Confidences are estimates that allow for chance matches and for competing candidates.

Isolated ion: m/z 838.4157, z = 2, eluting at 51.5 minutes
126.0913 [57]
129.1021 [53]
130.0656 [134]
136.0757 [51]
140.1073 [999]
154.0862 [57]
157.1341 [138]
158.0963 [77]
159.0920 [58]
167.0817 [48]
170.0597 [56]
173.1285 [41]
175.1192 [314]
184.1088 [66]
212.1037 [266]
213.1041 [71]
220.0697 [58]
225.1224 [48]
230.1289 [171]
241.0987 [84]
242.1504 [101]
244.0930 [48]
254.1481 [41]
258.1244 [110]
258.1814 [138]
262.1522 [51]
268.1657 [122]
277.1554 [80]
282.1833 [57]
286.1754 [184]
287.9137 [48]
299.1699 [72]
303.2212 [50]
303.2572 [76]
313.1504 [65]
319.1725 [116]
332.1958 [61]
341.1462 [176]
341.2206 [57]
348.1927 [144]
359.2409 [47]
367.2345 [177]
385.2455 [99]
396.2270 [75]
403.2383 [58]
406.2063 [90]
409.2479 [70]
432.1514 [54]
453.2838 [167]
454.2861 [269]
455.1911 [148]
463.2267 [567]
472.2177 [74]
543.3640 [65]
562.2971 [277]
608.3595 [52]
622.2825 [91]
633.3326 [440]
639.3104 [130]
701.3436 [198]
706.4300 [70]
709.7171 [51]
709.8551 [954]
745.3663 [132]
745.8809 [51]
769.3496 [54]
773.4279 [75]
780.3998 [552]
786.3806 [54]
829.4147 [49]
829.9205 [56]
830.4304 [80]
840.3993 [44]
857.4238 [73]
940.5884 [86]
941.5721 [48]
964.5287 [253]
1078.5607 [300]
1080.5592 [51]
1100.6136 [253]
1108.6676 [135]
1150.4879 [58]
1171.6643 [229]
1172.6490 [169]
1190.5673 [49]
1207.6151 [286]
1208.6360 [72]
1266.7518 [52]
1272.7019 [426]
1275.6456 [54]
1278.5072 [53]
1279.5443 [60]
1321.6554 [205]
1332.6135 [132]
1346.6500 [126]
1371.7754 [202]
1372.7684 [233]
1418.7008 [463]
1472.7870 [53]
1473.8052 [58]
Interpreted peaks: 159.0920: immonium W | 175.1192: y1 | 230.1289: a2 | 258.1244: b2 | 262.1522: y2 | 319.1725: y3 | 341.1462: int PNE | 406.2063: y4 | 455.1911: int PNEN | 463.2267: y5 | 562.2971: y6 | 633.3326: y7 | 639.3104: int PNENK[Propionyl] | 701.3436: y13-NH3++ | 709.8551: y13++ | 745.3663: y14++ | 780.3998: y8 | 786.3806: int PNENK[Propionyl]F | 829.4147: parent-H2O++ | 829.9205: parent-H2O++ M+1 | 964.5287: y9 | 1078.5607: y10 | 1190.5673: y11-NH3 | 1207.6151: y11 | 1321.6554: y12 | 1418.7008: y13
First choice: WAPNENK[Propionyl]FAVGSGSR
ID confidence: high, 90%
PTMs: propionylation on K7; Elemental formula: C74H110N22O23; Monoisotopic mass: 1674.8114 Da; Error: +3.2 ppm; Protein: Actin-related protein 2/3 complex subunit 1B (ARPC1B, O15143); Location: 104-118; Order not fixed by the main ion series: none

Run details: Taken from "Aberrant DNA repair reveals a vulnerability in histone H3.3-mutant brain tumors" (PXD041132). The sample under study is from Homo sapiens. Experimental condition: strain: U2OS; material: cells (histone gel bands from total extract). Digestion enzyme: trypsin. For these measurements the instrument was Q Exactive HF and fragmentation was done by HCD.